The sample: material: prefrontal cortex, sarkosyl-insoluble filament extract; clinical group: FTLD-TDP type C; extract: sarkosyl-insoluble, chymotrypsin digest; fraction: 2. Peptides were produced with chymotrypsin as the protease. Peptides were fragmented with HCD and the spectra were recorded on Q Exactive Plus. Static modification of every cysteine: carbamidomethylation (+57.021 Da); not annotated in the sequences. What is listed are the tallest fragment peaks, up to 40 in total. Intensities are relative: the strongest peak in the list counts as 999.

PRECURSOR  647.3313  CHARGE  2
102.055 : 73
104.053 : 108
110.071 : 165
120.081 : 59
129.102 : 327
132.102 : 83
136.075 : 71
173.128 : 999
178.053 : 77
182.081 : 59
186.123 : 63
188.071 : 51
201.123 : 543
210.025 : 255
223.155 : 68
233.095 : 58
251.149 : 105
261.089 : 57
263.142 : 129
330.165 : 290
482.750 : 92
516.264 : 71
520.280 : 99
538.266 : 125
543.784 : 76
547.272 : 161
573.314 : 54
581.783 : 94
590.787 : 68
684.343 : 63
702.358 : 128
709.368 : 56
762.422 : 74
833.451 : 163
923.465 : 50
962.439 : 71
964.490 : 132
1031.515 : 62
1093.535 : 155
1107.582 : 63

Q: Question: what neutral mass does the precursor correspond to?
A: First m/z − 1.00728, then × 2: 1292.648 Da.

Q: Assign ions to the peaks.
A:
ion	m/z
y_1+ +L	132.102
y_2+ +M	263.142
y_4+ +KE	520.280
y_6+ +NK	762.422
y_7+ +A	833.451
y_8+ +M	964.490
y_8++	482.750
y_9+ +E	1093.535
y_9++	547.272
b_2+ +SL	201.123
b_3+ +E	330.165
b_9+	1031.515
b_9++	516.264
b_10++ +M	581.783
y_9-H2O++	538.266
a_2+	173.128
EM-CO internal	233.095
EM internal	261.089
imm E	102.055
imm M	104.053

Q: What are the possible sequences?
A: SLEMANKKEML (confidence 0.99)

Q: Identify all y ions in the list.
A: y1, y2, y4, y6, y7, y8 and y9.